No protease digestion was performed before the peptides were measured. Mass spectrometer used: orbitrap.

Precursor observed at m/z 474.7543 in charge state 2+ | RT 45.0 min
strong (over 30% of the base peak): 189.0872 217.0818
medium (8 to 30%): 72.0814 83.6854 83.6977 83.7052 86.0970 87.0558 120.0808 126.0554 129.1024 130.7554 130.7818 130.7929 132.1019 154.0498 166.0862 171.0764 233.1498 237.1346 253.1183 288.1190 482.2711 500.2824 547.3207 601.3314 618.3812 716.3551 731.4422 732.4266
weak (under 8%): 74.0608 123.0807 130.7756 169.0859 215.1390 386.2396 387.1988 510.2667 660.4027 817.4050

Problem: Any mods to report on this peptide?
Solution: No modification to report.

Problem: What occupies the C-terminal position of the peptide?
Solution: L/I = leucine or isoleucine.

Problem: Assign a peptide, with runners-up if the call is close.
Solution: SENGSKLTI 0.95

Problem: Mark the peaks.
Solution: y1 (132.1019), y2 (233.1498), y6 (618.3812), y7 (732.4266), b2 (217.0818), b7 (716.3551), b8 (817.4050), y2-H2O (215.1390), a2 (189.0872), GSKL internal (386.2396), NGSK internal (387.1988), immonium T (74.0608), immonium L/I (86.0970), immonium N (87.0558)

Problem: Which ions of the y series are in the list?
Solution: y1, y2, y6 and y7.

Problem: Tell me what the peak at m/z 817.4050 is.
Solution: Ion b8 is the peak at m/z 817.4050: the first 8 residues (SENGSKLT), charge 1+.